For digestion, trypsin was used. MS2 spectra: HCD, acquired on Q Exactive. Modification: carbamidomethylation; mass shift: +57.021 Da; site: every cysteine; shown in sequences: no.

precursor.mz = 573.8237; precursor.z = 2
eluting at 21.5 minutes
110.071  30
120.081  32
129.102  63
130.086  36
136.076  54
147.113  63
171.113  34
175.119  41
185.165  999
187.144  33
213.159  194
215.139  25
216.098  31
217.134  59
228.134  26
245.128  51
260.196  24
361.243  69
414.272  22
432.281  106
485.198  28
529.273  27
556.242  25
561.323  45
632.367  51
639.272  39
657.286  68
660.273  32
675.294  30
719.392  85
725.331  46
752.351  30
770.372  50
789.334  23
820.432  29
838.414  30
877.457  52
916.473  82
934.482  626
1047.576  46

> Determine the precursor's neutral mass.
1145.633 Da, i.e. (m/z − 1.00728) × 2.

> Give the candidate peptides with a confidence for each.
VIGGTSAEATLK
Confidence in the match: 99%

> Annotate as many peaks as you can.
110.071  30 ?
120.081  32 ?
129.102  63 y1-H2O
130.086  36 y1-NH3
136.076  54 ?
147.113  63 y1
171.113  34 internal IG
175.119  41 ?
185.165  999 a2
187.144  33 internal TL-CO
213.159  194 b2
215.139  25 internal TL
216.098  31 internal GGT
217.134  59 ?
228.134  26 internal IGG
245.128  51 ?
260.196  24 y2
361.243  69 y3
414.272  22 y4-H2O
432.281  106 y4
485.198  28 ?
529.273  27 ?
556.242  25 ?
561.323  45 y5
632.367  51 y6
639.272  39 ?
657.286  68 ?
660.273  32 ?
675.294  30 ?
719.392  85 y7
725.331  46 ?
752.351  30 ?
770.372  50 ?
789.334  23 ?
820.432  29 y8
838.414  30 ?
877.457  52 y9
916.473  82 y10-H2O
934.482  626 y10
1047.576  46 y11

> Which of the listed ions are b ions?
b2.

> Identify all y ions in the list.
y1, y2, y3, y4, y5, y6, y7, y8, y9, y10 and y11.

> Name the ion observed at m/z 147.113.
The peak at m/z 147.113 is the ion y1, which here means the last residue (K), charge 1+.

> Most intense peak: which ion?
Assignment for m/z 185.165: a2, i.e. the first 2 residues (VI), charge 1+, minus CO.